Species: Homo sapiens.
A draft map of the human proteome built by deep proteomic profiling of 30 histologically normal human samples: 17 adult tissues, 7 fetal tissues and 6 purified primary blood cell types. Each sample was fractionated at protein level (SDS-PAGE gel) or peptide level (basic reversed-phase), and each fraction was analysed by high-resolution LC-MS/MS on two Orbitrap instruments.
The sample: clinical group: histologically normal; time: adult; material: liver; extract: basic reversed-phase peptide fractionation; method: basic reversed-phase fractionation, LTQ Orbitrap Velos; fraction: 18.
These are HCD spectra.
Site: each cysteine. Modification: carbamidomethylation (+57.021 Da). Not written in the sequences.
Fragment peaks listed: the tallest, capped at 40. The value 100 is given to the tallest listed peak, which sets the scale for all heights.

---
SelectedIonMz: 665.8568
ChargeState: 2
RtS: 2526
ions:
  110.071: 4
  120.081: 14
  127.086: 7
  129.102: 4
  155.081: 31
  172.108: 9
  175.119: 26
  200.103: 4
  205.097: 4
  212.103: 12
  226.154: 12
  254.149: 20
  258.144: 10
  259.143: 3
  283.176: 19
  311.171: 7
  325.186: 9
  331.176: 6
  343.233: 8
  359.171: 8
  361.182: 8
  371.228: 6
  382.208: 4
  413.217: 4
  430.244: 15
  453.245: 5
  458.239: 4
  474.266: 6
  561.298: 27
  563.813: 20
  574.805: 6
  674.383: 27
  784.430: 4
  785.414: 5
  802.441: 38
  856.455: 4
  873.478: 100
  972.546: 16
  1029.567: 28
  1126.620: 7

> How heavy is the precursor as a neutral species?
From (m/z − 1.00728) × 2 we get 1329.699 Da.

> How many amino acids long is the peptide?
It contains 13 residues.

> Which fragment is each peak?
{"imm. F": 120.081, "int(GP-CO)": 127.086, "int(GP)": 155.081, "int(AQ-CO)": 172.108, "y1": 175.119, "int(AQ)": 200.103, "b2": 205.097, "int(GPG)": 212.103, "int(PGV)": 254.149, "int(GPGV)": 311.171, "int(PGVA)": 325.186, "a4": 331.176, "b4": 359.171, "y3": 361.182, "a5": 430.244, "int(PGVAQ)": 453.245, "b5": 458.239, "y4": 474.266, "y5": 561.298, "y11^2+": 563.813, "y6": 674.383, "y7-H2O": 784.430, "y7-NH3": 785.414, "y7": 802.441, "y8-NH3": 856.455, "y8": 873.478, "y9": 972.546, "y10": 1029.567, "y11": 1126.620}

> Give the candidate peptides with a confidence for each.
FGPGVAQLSIADR (0.99)

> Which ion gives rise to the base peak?
At m/z 873.478: y8, corresponding to the last 8 residues (AQLSIADR), charge 1+.